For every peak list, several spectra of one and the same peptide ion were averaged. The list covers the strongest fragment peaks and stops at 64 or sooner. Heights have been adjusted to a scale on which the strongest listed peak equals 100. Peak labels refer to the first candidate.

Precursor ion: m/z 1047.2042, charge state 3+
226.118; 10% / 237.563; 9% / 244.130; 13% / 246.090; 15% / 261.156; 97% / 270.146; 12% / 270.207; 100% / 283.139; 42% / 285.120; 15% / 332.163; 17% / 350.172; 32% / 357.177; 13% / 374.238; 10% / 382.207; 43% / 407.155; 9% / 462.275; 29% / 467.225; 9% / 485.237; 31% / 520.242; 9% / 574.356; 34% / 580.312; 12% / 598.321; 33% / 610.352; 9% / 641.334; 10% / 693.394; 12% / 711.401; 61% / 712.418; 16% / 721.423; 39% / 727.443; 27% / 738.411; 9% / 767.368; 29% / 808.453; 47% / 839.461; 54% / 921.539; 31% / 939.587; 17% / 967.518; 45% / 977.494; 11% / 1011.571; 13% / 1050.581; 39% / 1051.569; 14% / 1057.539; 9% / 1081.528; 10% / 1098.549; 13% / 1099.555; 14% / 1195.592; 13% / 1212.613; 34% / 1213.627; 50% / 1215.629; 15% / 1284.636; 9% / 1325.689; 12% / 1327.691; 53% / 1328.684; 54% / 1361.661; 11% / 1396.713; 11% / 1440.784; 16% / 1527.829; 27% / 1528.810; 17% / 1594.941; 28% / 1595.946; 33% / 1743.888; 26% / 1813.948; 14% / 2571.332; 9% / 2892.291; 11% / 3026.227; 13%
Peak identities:
261.16	y(2)
374.24	y(3)
574.36	y(5)
721.42	y(6)
808.45	y(7)
921.54	y(8)
1050.58	y(9)
1213.63	y(10)
1328.68	y(11)
1528.81	y(13)
1743.89	y(15)
270.15	b(3)
357.18	b(4)
485.24	b(6)
598.32	b(7)
711.40	b(8)
839.46	b(9)
967.52	b(10)
1098.55	b(11)
1212.61	b(12)
1325.69	b(13)
1396.71	b(14)
244.13	y(2)-NH3
467.23	b(6)-H2O
580.31	b(7)-H2O
693.39	b(8)-H2O
1081.53	b(11)-NH3
1195.59	b(12)-NH3
246.09	internal-MN
1051.57	y(9) M+1
1099.56	b(11) M+1
Best match: TPASGALLQQMNLASQSLN[+0.9840]YELSFISINK
Estimated confidence: 95%
Protein match: Sigma-E factor regulatory protein RseB (rseB, P0AFX9)
Organism: Escherichia coli
Order not fixed by the main ion series: T1-A3, G5-A6, S15-Q16, S17-L18, I25-S26, N28-K29

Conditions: The sample originates from Escherichia coli. Ions fragmented via HCD.